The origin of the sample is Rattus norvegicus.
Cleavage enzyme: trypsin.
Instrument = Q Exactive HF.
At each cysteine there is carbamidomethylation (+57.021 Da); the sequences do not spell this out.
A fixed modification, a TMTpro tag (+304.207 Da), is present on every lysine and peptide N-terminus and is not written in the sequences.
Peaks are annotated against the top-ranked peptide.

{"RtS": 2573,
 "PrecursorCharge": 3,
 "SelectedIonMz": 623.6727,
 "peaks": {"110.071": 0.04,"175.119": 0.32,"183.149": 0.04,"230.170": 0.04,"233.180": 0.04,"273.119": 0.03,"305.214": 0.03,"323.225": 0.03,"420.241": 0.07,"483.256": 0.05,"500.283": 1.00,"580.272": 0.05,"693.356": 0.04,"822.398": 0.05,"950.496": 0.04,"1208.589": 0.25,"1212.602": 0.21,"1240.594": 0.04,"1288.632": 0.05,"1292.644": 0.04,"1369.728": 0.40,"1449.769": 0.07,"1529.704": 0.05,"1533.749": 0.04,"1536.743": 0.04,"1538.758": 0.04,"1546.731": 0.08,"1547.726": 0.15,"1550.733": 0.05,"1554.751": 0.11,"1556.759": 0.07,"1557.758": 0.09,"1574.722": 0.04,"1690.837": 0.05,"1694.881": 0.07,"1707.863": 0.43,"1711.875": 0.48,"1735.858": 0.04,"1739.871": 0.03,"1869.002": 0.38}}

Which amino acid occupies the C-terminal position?
R, that is, arginine.

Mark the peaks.
175.119 (y1 +R), 500.283 (y4 +PID), 1449.769 (y9), 420.241 (b1 +D), 580.272 (b2 +C), 693.356 (b3 +L), 822.398 (b4 +E), 1369.728 (b6 +KD), 1694.881 (b9 +PID), 273.119 (y2-NH3), 483.256 (y4-NH3), 1869.002 (p), 305.214 (intact tag)

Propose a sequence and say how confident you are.
DCLEKDPIDR
Estimated confidence: firm, 99%

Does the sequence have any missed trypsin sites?
The missed-cleavage count is 1, with no cut after K5.

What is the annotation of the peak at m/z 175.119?
At m/z 175.119 the ion is y1, which denotes the last residue (R), charge 1+.

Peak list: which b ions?
b1, b2, b3, b4, b6 and b9.

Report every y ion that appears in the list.
y1, y4 and y9.